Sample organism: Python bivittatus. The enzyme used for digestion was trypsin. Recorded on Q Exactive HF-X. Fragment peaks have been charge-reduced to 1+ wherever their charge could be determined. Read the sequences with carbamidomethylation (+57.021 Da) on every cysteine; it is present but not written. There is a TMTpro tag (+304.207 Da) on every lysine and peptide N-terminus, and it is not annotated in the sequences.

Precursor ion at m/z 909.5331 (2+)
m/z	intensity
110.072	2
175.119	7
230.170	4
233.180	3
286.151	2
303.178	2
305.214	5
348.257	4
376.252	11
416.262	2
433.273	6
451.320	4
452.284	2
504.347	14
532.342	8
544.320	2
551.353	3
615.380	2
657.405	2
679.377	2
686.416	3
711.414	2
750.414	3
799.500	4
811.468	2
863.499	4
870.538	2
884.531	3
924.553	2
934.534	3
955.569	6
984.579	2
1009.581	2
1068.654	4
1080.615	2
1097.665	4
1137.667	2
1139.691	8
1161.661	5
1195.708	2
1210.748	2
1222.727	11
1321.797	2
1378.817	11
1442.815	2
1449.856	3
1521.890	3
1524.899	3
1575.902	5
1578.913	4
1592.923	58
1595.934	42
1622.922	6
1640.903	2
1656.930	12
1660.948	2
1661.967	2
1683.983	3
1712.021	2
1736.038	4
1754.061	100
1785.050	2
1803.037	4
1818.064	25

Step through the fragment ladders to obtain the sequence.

From precursor m/z 909.5331 and charge 2+, the neutral mass comes to 1817.052 Da.

The y ladder begins at 19.018 (water plus a proton) and is read from the C-terminus:
y1 175.119: +156.101 = R
y2 303.178: +128.059 = Q
y3 416.262: +113.084 = L/I
y4 544.320: +128.058 = Q
y5 657.405: +113.085 = L/I
y7 884.531: +227.126 = a gap that could be A + R, or L/I + N, or Q + V
y8 955.569: +71.038 = A
y9 1068.654: +113.085 = L/I
y10 1139.691: +71.037 = A
y ion 1442.815: +303.124 = a gap that could be M(+15.99) + R
From the last y ion to the whole peptide (MH+): 375.24 = A with the terminal +304.21

In the b series, reading runs from the N-terminus and begins at a proton (1.007):
b1 376.252: +375.245 = A with the terminal +304.21
b2 433.273: +57.021 = G
b3 532.342: +99.069 = V
b4 679.377: +147.035 = M(+15.99)
b5 750.414: +71.037 = A
b6 863.499: +113.085 = L/I
b7 934.534: +71.035 = A
b9 1161.661: +227.127 = a gap that could be A + R, or L/I + N, or Q + V

That gives AGVM[Oxidation]ALA(227.127 Da)LQLQR; these steps do not settle the rest. Each L may be isoleucine.

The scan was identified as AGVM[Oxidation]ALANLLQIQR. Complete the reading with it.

227.127 Da is NL, whose residues add up to 227.127.
Total: 1817.052 Da calculated, 1817.052 Da from the precursor.

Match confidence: very strong
Fragment annotation: 175.119 is y1; 286.151 is y2-NH3; 303.178 is y2; 305.214 is whole tag; 348.257 is a1; 376.252 is b1; 416.262 is y3; 433.273 is b2; 504.347 is a3; 532.342 is b3; 544.320 is y4; 615.380 is b4-CH4SO; 657.405 is y5; 679.377 is b4; 686.416 is b5-CH4SO; 750.414 is b5; 799.500 is b6-CH4SO; 863.499 is b6; 870.538 is b7-CH4SO; 884.531 is y7; 934.534 is b7; 955.569 is y8; 984.579 is b8-CH4SO; 1068.654 is y9; 1097.665 is b9-CH4SO; 1139.691 is y10; 1161.661 is b9; 1210.748 is b10-CH4SO; 1222.727 is y11-CH4SO; 1321.797 is y12-CH4SO; 1378.817 is y13-CH4SO; 1442.815 is y13; 1818.064 is parent